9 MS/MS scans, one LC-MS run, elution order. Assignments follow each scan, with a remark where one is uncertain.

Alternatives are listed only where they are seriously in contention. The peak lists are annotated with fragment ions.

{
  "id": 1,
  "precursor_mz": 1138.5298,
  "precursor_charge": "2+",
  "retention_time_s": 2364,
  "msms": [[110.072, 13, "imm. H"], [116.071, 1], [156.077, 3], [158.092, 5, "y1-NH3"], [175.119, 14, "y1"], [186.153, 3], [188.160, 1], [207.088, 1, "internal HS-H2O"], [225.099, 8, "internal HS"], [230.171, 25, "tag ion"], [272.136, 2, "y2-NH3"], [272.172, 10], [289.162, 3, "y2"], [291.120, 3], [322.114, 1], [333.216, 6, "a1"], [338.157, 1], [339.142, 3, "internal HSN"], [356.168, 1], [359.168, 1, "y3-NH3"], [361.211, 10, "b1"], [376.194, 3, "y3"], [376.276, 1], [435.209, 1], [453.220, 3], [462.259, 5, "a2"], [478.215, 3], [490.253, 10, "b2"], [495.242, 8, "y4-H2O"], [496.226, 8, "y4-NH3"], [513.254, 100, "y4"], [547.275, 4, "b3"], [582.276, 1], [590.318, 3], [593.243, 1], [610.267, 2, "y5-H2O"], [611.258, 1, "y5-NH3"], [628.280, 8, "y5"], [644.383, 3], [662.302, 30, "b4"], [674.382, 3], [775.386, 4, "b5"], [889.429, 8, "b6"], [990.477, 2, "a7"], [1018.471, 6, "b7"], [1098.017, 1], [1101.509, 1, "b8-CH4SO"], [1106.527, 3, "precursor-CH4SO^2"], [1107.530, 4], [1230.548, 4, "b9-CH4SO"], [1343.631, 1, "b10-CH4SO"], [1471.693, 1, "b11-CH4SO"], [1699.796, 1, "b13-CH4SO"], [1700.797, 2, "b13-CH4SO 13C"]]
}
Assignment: (+229.16)-MEGDLNEM(+15.99)EIQLN(+0.98)HSNR
How sure: firm, 99%
Measured neutral mass: 2275.045 Da | Stretches of unproven order: M8-L12

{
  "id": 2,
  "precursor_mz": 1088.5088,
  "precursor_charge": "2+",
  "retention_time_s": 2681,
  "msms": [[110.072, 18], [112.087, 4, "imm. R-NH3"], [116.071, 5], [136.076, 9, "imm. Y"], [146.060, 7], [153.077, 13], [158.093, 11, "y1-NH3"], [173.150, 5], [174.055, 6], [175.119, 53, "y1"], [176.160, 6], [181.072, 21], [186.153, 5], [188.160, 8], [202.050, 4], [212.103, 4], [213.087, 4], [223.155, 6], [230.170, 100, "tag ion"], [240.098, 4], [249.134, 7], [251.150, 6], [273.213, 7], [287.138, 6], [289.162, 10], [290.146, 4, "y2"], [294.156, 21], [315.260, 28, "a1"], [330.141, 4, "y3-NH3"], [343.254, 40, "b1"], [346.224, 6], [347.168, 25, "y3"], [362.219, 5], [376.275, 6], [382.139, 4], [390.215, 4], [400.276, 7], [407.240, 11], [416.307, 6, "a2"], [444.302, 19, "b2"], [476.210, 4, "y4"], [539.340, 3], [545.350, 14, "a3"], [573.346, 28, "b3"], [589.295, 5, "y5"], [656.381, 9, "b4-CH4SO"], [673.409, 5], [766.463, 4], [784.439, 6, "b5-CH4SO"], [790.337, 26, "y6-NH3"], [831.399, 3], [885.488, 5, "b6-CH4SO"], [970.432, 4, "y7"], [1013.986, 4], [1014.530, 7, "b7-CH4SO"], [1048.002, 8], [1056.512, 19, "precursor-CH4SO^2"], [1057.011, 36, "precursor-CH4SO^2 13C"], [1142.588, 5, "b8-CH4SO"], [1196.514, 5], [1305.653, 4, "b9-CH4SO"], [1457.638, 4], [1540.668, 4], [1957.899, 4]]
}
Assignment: (+229.16)-LTEM(+15.99)QTEQYW(+31.99)IEGDR
How sure: good, 90%
Measured neutral mass: 2175.003 Da | Stretches of unproven order: M4-Q8, Y9-W10

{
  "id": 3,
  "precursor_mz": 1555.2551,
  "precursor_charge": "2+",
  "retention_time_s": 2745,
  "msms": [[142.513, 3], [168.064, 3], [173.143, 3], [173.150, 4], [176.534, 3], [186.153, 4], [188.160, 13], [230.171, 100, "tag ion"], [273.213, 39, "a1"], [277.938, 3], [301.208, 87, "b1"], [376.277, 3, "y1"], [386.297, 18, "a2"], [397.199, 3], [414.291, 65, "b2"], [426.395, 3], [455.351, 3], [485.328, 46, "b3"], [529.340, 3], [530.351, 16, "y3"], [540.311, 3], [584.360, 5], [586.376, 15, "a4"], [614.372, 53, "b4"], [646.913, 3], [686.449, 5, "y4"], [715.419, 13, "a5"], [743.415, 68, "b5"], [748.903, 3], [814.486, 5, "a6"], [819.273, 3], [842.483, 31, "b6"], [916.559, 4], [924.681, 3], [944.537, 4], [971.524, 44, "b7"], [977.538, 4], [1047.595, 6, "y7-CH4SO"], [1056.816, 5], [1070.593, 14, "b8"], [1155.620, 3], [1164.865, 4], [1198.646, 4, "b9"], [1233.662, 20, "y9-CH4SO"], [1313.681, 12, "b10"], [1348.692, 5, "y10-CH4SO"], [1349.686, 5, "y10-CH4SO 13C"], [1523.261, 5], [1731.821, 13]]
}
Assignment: (+229.16)-ALAEEVEVQDGPNDDGEM(+15.99)FMRPGK(+229.16) via the M+1 peak
How sure: tentative, 50%
Runners-up: (+229.16)-ALAEEVEVQDGPNDDGEMFM(+15.99)RPGK(+229.16) via the M+1 peak (tentative, 45%)
Measured neutral mass: 3108.496 Da (M+1 peak)

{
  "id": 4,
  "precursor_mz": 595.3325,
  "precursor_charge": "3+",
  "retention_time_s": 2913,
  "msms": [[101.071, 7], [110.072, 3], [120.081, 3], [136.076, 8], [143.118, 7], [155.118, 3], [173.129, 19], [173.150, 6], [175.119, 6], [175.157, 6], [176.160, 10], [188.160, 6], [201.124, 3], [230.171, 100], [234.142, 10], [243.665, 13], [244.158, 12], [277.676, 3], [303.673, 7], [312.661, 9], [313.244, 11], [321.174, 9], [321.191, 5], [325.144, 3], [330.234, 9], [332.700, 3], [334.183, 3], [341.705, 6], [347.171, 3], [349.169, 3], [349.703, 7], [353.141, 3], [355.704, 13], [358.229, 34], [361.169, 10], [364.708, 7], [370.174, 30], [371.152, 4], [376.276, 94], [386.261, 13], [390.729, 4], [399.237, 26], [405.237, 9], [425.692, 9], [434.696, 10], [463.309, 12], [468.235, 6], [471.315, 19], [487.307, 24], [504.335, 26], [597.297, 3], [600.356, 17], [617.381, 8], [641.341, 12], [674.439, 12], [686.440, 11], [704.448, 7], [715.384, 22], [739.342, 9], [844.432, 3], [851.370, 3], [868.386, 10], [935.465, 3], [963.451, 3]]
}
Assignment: not identified
Measured neutral mass: 1782.976 Da

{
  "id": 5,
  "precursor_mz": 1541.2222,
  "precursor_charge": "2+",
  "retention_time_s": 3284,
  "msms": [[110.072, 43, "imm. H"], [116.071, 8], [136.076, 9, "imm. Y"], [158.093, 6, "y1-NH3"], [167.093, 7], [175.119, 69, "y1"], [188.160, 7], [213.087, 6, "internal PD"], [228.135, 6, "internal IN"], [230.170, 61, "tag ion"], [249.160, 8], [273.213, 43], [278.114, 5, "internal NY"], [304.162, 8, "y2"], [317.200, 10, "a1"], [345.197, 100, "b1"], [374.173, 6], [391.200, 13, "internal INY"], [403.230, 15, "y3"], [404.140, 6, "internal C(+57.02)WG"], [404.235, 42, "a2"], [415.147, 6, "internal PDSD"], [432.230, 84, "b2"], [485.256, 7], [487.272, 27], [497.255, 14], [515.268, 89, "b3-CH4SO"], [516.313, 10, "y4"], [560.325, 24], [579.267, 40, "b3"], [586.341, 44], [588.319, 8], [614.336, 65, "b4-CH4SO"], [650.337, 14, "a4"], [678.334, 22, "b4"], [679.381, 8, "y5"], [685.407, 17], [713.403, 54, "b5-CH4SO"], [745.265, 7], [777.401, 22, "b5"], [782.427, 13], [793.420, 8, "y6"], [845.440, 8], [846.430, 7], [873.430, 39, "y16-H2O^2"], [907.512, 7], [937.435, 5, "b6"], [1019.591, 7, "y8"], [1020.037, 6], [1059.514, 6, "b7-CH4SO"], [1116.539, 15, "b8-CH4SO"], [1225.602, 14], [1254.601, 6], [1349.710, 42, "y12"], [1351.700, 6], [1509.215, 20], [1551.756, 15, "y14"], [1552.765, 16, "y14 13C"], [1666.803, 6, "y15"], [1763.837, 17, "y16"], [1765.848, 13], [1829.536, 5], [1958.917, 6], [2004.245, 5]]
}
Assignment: (+229.16)-DSM(+15.99)VVC(+57.02)WGHPDSDGGSEIINYIVER via the M+1 peak
How sure: firm, 99%
Measured neutral mass: 3080.430 Da (M+1 peak) | Stretches of unproven order: W7-H9, S12-D13, G14-E17

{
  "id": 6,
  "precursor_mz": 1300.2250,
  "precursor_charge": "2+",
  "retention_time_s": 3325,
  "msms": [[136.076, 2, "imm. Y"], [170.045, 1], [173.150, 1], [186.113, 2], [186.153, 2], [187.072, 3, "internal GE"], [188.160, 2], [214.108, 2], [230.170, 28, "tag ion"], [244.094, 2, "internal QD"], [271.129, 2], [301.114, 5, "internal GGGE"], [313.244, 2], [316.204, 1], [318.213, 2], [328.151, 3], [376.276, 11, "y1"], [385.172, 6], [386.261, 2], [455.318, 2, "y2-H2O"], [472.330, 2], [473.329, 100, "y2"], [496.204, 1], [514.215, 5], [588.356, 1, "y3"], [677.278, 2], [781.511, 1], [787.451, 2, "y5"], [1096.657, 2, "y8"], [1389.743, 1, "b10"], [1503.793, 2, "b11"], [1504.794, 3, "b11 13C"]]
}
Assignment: (+229.16)-IGGGEYIELK(+100.02)NPVIAQDPK(+229.16)
How sure: speculative, 35%
Measured neutral mass: 2598.435 Da

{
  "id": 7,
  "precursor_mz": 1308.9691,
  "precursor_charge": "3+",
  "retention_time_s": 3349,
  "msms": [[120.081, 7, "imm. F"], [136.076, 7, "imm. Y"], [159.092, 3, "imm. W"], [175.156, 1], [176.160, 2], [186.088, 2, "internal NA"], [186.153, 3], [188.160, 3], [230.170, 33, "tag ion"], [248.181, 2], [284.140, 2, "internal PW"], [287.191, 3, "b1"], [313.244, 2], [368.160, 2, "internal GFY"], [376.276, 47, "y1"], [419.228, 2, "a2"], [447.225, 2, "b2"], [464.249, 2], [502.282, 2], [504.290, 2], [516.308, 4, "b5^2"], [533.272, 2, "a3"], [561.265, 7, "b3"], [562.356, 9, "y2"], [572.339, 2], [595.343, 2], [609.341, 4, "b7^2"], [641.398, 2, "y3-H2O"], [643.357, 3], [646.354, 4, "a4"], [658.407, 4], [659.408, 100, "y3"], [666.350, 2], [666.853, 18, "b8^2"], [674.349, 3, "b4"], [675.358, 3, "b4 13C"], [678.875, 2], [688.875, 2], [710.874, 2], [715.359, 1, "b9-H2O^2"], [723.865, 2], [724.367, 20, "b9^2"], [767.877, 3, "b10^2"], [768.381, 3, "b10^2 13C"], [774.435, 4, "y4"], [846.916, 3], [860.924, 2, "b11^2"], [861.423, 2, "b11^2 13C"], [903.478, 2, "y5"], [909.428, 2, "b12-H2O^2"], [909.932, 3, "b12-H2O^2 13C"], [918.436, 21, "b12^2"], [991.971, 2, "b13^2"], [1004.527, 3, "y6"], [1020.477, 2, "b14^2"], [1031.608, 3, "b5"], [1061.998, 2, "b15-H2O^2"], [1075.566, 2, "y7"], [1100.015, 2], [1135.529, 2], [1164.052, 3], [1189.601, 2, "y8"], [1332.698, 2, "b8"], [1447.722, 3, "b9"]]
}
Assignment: (+229.16)-GC(+57.02)NIK(+229.16)GEDDSWDFGTGAGFYVNATEDPWK(+229.16) via the M+1 peak
How sure: firm, 99%
Measured neutral mass: 3923.885 Da (M+1 peak) | Stretches of unproven order: G6-E7, T15-V21

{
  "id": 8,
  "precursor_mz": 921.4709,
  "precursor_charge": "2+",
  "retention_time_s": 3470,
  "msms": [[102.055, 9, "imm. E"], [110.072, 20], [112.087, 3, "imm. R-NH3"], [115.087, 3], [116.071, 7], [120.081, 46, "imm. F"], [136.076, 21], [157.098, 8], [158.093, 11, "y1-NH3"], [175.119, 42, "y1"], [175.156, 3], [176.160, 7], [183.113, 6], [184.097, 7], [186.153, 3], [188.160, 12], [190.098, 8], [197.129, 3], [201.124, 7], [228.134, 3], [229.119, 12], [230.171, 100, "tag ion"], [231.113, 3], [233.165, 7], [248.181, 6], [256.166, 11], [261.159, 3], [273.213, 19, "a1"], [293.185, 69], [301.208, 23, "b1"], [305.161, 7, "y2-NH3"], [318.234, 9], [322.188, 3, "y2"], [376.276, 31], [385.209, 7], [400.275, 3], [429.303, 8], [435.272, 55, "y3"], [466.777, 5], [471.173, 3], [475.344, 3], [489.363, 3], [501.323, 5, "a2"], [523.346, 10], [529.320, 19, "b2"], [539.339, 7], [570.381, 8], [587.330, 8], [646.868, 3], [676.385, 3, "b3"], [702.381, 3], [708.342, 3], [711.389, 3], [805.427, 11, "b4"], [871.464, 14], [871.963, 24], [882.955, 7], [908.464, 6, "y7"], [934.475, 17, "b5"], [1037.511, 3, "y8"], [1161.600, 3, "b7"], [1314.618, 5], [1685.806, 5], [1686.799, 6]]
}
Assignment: (+229.16)-AK(+100.02)FEELNMDLFR
How sure: good, 90%
Measured neutral mass: 1840.927 Da | Stretches of unproven order: L6-N7, M8-D9

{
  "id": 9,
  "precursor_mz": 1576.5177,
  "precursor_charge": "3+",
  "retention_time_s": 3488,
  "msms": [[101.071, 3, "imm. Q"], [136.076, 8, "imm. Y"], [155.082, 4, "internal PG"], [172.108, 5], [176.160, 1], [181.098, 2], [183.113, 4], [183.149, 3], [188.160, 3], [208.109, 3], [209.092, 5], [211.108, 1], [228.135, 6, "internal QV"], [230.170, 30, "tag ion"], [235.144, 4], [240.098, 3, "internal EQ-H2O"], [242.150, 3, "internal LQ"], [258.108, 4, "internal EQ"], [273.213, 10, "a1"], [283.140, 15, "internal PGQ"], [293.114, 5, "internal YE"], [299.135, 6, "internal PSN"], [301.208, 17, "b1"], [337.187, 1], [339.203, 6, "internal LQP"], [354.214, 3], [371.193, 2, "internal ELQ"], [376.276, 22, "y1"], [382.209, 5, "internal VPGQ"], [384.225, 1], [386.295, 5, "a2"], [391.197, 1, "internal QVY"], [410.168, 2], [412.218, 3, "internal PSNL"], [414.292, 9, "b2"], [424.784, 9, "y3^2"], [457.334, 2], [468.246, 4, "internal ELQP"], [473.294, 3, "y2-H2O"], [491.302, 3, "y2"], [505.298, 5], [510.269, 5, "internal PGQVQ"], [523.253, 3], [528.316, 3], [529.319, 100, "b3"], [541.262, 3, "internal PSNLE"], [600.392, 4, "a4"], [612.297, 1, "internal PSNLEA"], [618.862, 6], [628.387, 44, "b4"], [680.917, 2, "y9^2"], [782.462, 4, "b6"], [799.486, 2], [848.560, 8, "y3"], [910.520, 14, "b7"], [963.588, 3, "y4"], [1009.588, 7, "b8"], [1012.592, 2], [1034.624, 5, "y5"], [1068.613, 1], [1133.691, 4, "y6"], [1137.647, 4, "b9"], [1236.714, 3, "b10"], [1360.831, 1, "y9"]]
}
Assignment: (+229.16)-AIDVPGQVQVYELQPSNLEAEQPLQEIM(+15.99)GAVVADK(+229.16)DK(+229.16) via the M+2 peak
How sure: fair, 70%
Runners-up: (+229.16)-AIDVPGQVQVYELQPSNLEAEQP(+15.99)LQEIMGAVVADK(+229.16)DK(+229.16) via the M+2 peak (speculative, 10%); (+229.16)-AIDVPGQVQVYELQP(+15.99)SNLEAEQPLQEIMGAVVADK(+229.16)DK(+229.16) via the M+2 peak (speculative, 10%)
Measured neutral mass: 4726.531 Da (M+2 peak)

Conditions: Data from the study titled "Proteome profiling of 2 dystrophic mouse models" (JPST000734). Species sampled: Mus musculus. Experimental condition: strain: C57BL/6 background; material: tibialis anterior muscle; health: mixed: healthy and Duchenne muscular dystrophy models; multiplexed genotypes: wild type, mdx, mdx52 (3 mice each); fraction: IEF fraction 17. The digestion used trypsin. Spectra from Q Exactive, fragmentation method HCD.